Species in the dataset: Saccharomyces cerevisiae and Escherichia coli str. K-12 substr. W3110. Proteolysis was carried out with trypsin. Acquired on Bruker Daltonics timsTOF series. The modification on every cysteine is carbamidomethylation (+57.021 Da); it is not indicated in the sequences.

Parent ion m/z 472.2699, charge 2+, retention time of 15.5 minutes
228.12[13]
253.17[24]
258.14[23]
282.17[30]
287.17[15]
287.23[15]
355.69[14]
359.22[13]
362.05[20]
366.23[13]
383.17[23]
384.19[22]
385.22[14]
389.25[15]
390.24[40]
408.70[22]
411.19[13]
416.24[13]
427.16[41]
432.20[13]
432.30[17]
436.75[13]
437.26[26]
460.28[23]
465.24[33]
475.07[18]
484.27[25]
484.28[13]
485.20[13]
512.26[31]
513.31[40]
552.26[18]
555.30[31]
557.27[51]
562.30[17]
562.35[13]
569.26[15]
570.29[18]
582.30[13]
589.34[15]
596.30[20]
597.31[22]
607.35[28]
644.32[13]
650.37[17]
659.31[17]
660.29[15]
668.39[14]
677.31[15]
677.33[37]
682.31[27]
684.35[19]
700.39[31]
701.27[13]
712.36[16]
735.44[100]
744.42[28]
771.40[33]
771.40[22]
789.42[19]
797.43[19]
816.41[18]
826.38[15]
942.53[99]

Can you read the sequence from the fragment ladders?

The 2+ precursor ion, m/z 472.2699, has neutral mass 942.525 Da.

y ladder from the C-terminus, baseline water + proton = 19.018:
y ion 389.25: +370.23 = a stretch that the mass alone does not identify
y ion 460.28: +71.03 = A
y ion 607.35: +147.07 = F
y ion 735.44: +128.09 = K
MH+ - last y ion: 208.09 = maybe A + H; order not shown

b ladder from the N-terminus, baseline proton = 1.007:
b ion 484.27: +483.26 = a stretch that the mass alone does not identify
b ion 555.30: +71.03 = A
b ion 668.39: +113.09 = L/I
b ion 797.43: +129.04 = E
Gap from the last b ion to MH+ - H2O: 128.09 = K

These steps get as far as {208.09}KFALEK, leaving the gaps open. Any L could be I.

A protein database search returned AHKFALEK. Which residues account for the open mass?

Gap 208.09 -> AH (208.096)
The whole peptide comes to 942.529 Da, against 942.525 measured.

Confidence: 0.99
Explained peaks: 389.25 y3, 460.28 y4, 607.35 y5, 735.44 y6, 436.75 y7^2+, 484.27 b4, 555.30 b5, 668.39 b6, 797.43 b7, 258.14 y2-H2O, 589.34 y5-H2O, 359.22 y6-H2O^2+, 650.37 b6-H2O